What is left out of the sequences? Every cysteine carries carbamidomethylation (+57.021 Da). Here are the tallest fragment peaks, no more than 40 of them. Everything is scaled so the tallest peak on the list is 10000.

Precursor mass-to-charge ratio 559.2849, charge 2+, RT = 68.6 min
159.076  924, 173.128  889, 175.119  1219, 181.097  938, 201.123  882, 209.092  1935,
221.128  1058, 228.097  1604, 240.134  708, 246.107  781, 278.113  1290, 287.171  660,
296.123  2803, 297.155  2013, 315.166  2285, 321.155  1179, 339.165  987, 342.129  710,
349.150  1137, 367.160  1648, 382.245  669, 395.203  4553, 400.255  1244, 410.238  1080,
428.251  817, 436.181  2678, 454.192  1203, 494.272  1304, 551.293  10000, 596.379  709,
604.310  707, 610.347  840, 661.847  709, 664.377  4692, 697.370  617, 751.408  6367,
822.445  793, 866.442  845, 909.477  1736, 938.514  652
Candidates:
* [Gln->pyro-Glu]-QPSASLGVGYR (99%)
Modifications: cyclisation to pyroglutamate on the N-terminus
Formula: C49H76N14O16
Calculated monoisotopic mass: 1116.5564 Da
Mass error: -1.0 ppm
Intensity explained: 76%
Protein: RNA-binding protein 14 (RBM14, Q96PK6)
Position in protein: 252-262
Protein's organism: Homo sapiens
Residues the ladder does not order: Q1-P2, G9-Y10
Fragment assignments: 159.076 is SA internal, 173.128 is SL-CO internal, 175.119 is y1, 181.097 is a2, 201.123 is SL internal, 209.092 is b2, 228.097 is SAS-H2O internal, 246.107 is SAS internal, 278.113 is b3-H2O, 296.123 is b3, 321.155 is y2-NH3, 339.165 is a4, 349.150 is b4-H2O, 367.160 is b4, 395.203 is y3, 436.181 is b5-H2O, 454.192 is b5, 494.272 is y4, 551.293 is y5, 664.377 is y6, 751.408 is y7, 822.445 is y8, 909.477 is y9

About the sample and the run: The sample analysed here came from Homo sapiens. Sample details: strain: NB4; material: cells; medium: RPMI-1640; method: label-free nanoLC-MS/MS, Q Exactive, Top10 HCD. Fragmentation technique: HCD.